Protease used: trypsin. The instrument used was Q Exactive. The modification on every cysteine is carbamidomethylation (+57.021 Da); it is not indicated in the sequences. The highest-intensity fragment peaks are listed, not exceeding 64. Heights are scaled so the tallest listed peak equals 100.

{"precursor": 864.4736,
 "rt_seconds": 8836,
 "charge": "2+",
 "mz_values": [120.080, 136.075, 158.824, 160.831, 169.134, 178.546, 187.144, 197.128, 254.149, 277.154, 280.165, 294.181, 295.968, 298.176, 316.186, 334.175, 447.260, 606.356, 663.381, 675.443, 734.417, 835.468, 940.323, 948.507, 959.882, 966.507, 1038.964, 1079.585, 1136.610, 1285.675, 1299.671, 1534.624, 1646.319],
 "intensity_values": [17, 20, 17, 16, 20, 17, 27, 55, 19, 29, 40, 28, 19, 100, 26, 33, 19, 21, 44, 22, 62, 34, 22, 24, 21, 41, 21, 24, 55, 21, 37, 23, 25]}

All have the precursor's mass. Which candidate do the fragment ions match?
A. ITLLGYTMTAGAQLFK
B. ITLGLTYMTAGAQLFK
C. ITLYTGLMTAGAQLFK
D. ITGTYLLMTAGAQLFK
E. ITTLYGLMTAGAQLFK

E
Per candidate, the matched b and y ions number 6 for A, 6 for B, 8 for C, 7 for D and 10 for E.

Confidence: 0.99
Peak identities:
y2 294.181
y5 606.356
y6 663.381
y7 734.417
y8 835.468
y9 966.507
y10 1079.585
y11 1136.610
y12 1299.671
b3 316.186
y2-NH3 277.154
b2-H2O 197.128
b3-H2O 298.176
a2 187.144
internal-LYG 334.175
internal-LYGL 447.260
F immonium 120.080
Y immonium 136.075